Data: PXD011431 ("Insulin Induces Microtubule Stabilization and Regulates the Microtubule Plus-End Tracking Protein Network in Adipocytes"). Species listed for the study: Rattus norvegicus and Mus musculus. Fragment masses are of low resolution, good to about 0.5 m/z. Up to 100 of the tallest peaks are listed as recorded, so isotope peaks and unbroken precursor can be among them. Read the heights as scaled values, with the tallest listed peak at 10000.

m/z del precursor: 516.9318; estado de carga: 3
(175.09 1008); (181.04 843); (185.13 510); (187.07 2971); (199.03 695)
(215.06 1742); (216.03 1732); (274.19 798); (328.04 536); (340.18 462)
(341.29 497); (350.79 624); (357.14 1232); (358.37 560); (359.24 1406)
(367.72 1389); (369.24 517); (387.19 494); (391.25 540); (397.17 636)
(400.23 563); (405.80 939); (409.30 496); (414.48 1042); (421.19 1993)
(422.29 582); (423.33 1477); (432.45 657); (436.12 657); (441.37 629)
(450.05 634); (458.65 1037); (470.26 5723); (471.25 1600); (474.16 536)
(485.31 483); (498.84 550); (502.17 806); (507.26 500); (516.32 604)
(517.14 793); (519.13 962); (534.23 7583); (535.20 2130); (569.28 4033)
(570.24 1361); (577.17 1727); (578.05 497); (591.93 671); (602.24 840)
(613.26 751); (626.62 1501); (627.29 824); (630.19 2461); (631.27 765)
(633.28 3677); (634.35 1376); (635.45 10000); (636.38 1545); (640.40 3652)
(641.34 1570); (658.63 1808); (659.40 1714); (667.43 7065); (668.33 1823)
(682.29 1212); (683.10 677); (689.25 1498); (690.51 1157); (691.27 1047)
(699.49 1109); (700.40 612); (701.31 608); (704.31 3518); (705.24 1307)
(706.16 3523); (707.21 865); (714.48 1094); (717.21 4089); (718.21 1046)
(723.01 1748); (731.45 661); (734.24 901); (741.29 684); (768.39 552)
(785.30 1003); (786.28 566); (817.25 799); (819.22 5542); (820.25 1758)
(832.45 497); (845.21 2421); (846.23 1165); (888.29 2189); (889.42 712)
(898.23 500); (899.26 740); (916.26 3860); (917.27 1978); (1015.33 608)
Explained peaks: y1 +R (175.09), y2 +V (274.19), y3 +M[Oxidation] (421.19), y4 +L (534.23), y5 +V (633.28), y6 +A (704.31), y7 +Q (832.45), y11++ (667.43), y12++ +Q (731.45), b6 (717.21), b6++ (359.24), b7 +Q (845.21), b7++ (423.33), b8 +A (916.26), b8++ (458.65), b9 +V (1015.33), b2-NH3 (199.03), b8-NH3 (899.26), y3 iso1 (422.29), y4 iso1 (535.20), y5 iso1 (634.35), y6 iso1 (705.24), b6 iso1 (718.21), b7 iso1 (846.23), b8 iso1 (917.27)
Candidates, best first:
  SQSREEQAVLM[Oxidation]VR (secure)
Molecular formula: C62H109N21O23S | Calculated monoisotopic mass: 1547.7726 Da | Precursor error: +0.6 ppm | Intensity explained: 34% | Backbone bonds with an ion: 9 of 12 | Measured neutral mass: 1547.774 Da | Order taken from the database: S3-E6